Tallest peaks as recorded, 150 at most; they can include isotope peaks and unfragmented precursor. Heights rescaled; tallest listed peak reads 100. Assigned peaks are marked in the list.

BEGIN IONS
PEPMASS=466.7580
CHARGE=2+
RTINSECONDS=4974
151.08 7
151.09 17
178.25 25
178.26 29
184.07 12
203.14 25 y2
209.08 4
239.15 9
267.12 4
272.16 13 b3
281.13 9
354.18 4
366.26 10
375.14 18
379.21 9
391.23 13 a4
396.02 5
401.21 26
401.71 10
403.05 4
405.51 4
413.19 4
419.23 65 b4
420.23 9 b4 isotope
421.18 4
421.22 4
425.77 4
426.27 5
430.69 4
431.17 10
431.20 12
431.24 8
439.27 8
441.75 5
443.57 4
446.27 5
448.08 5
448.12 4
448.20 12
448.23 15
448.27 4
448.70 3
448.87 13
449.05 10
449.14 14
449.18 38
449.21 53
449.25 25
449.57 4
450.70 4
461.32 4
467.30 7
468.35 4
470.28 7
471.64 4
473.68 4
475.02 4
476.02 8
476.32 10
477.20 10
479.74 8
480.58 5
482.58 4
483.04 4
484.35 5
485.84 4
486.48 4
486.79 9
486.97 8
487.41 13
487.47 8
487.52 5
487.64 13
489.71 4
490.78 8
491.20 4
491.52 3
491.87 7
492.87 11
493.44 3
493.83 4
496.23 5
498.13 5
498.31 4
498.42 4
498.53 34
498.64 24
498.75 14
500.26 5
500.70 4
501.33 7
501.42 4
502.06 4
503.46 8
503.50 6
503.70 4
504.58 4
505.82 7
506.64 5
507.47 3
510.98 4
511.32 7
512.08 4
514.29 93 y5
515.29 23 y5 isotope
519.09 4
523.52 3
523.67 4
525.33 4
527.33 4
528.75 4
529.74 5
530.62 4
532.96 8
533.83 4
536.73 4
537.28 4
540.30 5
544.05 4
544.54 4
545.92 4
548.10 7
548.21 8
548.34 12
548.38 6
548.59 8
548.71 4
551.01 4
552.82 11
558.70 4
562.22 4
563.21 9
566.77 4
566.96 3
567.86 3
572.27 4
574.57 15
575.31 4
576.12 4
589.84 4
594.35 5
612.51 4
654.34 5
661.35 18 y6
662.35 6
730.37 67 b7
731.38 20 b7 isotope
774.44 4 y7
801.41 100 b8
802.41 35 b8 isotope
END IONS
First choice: SAIFPDVAL
Confidence: firm, 99%
Calculated mass: 931.5015 Da
Error: -0.0 ppm
Share of listed intensity explained: 31%
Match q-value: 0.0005
Observed mass: 931.501 Da
Order taken from the database: S1-A2, P5-V7

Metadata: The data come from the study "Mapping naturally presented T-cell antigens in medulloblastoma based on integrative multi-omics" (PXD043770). The analysed material came from Homo sapiens. The sample: material: brain tumor tissue; clinical group: medulloblastoma; extract: HLA class I immunoprecipitation (W6/32). Protease treatment was omitted before the peptides were measured. MS2 spectra: CID, acquired on Orbitrap Fusion Lumos.